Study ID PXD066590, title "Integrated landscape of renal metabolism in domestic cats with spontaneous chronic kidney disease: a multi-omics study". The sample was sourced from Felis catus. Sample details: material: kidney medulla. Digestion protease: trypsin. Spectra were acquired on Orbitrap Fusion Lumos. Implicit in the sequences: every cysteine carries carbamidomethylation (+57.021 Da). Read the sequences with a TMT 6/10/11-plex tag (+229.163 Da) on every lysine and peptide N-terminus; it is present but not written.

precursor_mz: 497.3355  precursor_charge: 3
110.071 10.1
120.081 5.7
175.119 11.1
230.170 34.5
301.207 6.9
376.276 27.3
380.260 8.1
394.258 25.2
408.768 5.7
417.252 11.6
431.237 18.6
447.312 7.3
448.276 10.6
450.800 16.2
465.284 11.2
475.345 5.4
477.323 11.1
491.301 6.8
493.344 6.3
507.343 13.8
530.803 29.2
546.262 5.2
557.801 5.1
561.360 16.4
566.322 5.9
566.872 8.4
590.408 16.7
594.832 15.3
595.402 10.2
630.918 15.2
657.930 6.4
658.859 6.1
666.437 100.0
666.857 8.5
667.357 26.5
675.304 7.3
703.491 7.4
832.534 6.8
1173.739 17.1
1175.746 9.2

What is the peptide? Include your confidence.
{"AKEILTK": "very high"}

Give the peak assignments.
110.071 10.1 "unknown"
120.081 5.7 "unknown"
175.119 11.1 "unknown"
230.170 34.5 "cleaved tag"
301.207 6.9 "b1+"
376.276 27.3 "y1+"
380.260 8.1 "unknown"
394.258 25.2 "b3++"
408.768 5.7 "unknown"
417.252 11.6 "unknown"
431.237 18.6 "unknown"
447.312 7.3 "unknown"
448.276 10.6 "unknown"
450.800 16.2 "b4++"
465.284 11.2 "unknown"
475.345 5.4 "unknown"
477.323 11.1 "y2+"
491.301 6.8 "unknown"
493.344 6.3 "unknown"
507.343 13.8 "b5++"
530.803 29.2 "unknown"
546.262 5.2 "unknown"
557.801 5.1 "unknown"
561.360 16.4 "unknown"
566.322 5.9 "unknown"
566.872 8.4 "unknown"
590.408 16.7 "y3+"
594.832 15.3 "unknown"
595.402 10.2 "y6++"
630.918 15.2 "unknown"
657.930 6.4 "unknown"
658.859 6.1 "unknown"
666.437 100.0 "unknown"
666.857 8.5 "unknown"
667.357 26.5 "unknown"
675.304 7.3 "unknown"
703.491 7.4 "y4+"
832.534 6.8 "y5+"
1173.739 17.1 "unknown"
1175.746 9.2 "unknown"

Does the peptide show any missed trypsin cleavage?
It contains 1, located after K2.